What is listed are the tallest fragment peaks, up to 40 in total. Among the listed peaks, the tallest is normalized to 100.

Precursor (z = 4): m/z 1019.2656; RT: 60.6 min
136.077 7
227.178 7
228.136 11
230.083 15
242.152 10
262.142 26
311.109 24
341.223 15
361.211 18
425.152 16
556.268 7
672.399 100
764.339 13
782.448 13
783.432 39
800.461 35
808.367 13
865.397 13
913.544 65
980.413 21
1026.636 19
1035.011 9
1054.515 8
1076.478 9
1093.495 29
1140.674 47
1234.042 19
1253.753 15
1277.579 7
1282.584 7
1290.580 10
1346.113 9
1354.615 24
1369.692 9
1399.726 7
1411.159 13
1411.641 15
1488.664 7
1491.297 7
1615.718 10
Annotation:
262.142,y2
361.211,y3
672.399,y6
800.461,y7
913.544,y8
1026.636,y9
1140.674,y10
1253.753,y11
1491.297,y26++
311.109,b2
425.152,b3
764.339,b6
865.397,b7
980.413,b8
1093.495,b9
1277.579,b11
1234.042,b21++
1290.580,b22++
1354.615,b23++
1411.159,b24++
782.448,y7-H2O
783.432,y7-NH3
1076.478,b9-NH3
1346.113,b23-NH3++
227.178,LL internal
228.136,LN internal
242.152,LQ internal
341.223,LLN internal
556.268,PELTD internal
136.077,immonium Y
First choice: YM[Oxidation]NPELTDLPSPSFENAHDEYLQLLNLLQPTLVDK (99%)
Chemical formula: C183H281N43O60S
Theoretical neutral mass: 4072.9980 Da
Matched intensity: 87%
From protein: Interferon-induced helicase C domain-containing protein 1 (IFIH1, Q9BYX4)
Taxon: Homo sapiens
Observed mass: 4073.033 Da
Residues the ladder does not order: Y1-M2, P4-L6, P10-S11, P12-Y21, P30-L32, D34-K35

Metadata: Material from Homo sapiens was analysed. Digested with trypsin. Fragmented by HCD.